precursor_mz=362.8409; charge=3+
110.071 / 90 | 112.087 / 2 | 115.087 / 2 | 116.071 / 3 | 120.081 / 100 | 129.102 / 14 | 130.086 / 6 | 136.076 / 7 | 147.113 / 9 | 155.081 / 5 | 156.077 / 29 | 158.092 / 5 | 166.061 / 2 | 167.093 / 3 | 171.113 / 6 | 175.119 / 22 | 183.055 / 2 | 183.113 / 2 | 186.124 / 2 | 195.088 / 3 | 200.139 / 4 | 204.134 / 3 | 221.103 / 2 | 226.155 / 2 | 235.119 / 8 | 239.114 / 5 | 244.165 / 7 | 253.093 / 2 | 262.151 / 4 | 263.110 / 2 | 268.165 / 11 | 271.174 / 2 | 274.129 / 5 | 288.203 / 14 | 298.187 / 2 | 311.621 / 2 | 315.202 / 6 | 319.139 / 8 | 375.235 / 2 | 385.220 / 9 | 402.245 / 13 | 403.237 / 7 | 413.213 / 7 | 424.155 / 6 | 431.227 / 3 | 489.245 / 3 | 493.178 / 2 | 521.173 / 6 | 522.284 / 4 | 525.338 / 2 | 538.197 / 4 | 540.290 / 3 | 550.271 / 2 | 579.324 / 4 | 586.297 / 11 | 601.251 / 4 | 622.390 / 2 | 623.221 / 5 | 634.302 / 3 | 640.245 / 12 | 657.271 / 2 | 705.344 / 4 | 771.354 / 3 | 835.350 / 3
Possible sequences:
* GNHDNFNIR, 0.99
Modifications: none
Elemental formula: C45H67N17O15
Calculated mass: 1085.5003 Da
Precursor error: +0.6 ppm
Intensity explained: 53%
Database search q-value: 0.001
Measured neutral mass: 1085.501 Da
Peak identities:
mz,ion
110.071,H immonium
112.087,R-NH3 immonium
120.081,F immonium
158.092,y1-NH3
175.119,y1
253.093,internal HD
271.174,y2-NH3
288.203,y2
385.220,y3-NH3
402.245,y3
424.155,b4
489.245,internal NFNI
521.173,b5-NH3
538.197,b5

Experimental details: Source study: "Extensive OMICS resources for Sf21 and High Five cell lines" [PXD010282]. Species listed for the study: Spodoptera frugiperda and Trichoplusia ni. The digesting enzyme was trypsin. These are deconvoluted peaks, so an ion of higher charge, the precursor included, can appear at its 1+ m/z.